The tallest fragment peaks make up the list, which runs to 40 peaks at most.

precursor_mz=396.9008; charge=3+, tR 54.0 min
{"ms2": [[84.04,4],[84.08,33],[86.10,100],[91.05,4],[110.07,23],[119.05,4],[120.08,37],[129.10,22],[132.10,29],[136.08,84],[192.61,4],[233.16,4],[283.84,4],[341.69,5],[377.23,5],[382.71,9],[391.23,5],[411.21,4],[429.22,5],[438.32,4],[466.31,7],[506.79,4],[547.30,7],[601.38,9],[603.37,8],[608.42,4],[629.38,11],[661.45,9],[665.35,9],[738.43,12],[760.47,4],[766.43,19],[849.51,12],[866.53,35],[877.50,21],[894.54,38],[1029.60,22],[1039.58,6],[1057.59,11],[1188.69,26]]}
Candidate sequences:
1) KYHPRVLYI (prob. 0.99)
Modified residues: none
Elemental formula: C58H89N15O12
Theoretical neutral mass: 1187.6815 Da
Precursor error: -0.8 ppm
Share of listed intensity explained: 69%
Measured neutral mass: 1187.681 Da
Annotation: 84.08: immonium K-NH3, 86.10: immonium L/I, 110.07: immonium H, 132.10: y1, 136.08: immonium Y, 341.69: b5^2, 382.71: b6-NH3^2, 391.23: b6^2, 411.21: b3-H2O, 429.22: b3, 466.31: PRVL internal, 629.38: PRVLY internal, 665.35: b5-NH3, 760.47: y6, 877.50: b7-NH3, 894.54: b7, 1029.60: a8, 1039.58: b8-H2O, 1057.59: b8, 1188.69: precursor

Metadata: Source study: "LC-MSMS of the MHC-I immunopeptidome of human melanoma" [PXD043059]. The biological material was derived from Homo sapiens. Recorded for this sample: extract: MHC class I immunoprecipitated peptides. No protease step here; the peptides were measured undigested. Instrument of acquisition: orbitrap.